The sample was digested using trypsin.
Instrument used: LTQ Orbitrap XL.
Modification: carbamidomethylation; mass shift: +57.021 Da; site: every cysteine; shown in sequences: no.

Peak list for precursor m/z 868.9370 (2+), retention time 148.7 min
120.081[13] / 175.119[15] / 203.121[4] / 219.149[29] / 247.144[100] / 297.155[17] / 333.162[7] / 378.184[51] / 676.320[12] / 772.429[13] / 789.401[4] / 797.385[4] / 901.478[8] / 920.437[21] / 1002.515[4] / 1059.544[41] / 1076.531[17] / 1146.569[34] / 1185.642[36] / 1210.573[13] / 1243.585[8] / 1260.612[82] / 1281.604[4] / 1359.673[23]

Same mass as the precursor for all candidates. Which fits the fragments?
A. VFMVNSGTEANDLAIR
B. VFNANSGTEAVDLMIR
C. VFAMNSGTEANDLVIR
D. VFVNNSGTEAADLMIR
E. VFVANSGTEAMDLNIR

A, VFMVNSGTEANDLAIR. Compare the matched b and y ions: 10 for A, 2 for B, 2 for C, 3 for D and 2 for E.

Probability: 99%
Peak labels: 175.119: y1, 772.429: y7, 901.478: y8, 1002.515: y9, 1059.544: y10, 1146.569: y11, 1260.612: y12, 1359.673: y13, 247.144: b2, 378.184: b3, 1243.585: y12-17, 219.149: a2, 120.081: immonium F